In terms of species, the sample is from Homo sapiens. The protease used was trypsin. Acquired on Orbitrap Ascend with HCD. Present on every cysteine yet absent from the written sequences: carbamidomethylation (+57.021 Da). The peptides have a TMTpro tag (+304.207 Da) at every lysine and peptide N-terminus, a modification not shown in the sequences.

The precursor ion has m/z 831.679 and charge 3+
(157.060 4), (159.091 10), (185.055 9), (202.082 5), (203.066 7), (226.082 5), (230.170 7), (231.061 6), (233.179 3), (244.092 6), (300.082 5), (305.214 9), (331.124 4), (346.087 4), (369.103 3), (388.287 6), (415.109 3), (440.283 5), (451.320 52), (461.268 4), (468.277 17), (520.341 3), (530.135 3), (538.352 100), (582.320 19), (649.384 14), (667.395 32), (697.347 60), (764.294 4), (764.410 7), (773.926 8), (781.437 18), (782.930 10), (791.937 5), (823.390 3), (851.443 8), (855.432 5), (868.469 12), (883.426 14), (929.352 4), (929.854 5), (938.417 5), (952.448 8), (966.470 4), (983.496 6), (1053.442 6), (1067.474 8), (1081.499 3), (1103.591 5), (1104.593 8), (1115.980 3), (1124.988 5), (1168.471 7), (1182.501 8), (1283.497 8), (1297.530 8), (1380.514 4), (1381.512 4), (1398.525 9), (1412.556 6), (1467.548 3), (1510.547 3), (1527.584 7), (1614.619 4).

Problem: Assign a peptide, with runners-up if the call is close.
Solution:
1. YNDWS[Phospho]DDDDDSNESK (prob. 0.99)

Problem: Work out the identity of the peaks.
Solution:
159.091 imm W
185.055 int. DS-H2O
202.082 int. SN
203.066 int. DS
226.082 int. NE-H2O
231.061 int. DD
244.092 int. NE
305.214 cleaved tag
331.124 int. SNE
346.087 int. DDD
440.283 a1+
451.320 y1+
468.277 b1+
520.341 y2-H2O+
538.352 y2+
582.320 b2+
649.384 y3-H2O+
667.395 y3+
697.347 b3+
764.410 y4-NH3+
781.437 y4+
851.443 y5-NH3+
855.432 a4+
868.469 y5+
883.426 b4+
952.448 b5-H3PO4+
966.470 y6-NH3+
983.496 y6+
1067.474 b6-H3PO4+
1081.499 y7-NH3+
1182.501 b7-H3PO4+
1297.530 b8-H3PO4+
1412.556 b9-H3PO4+
1527.584 b10-H3PO4+
1614.619 b11-H3PO4+

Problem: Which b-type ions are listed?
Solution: b1, b2, b3 and b4.

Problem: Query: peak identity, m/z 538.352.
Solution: What appears at m/z 538.352 is y2+, namely the last 2 residues (SK), charge 1+.

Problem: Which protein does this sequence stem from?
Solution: Armadillo repeat-containing X-linked protein 3 (ARMCX3, Q9UH62), residues 57 to 71.

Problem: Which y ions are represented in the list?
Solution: y1, y2, y3, y4, y5 and y6.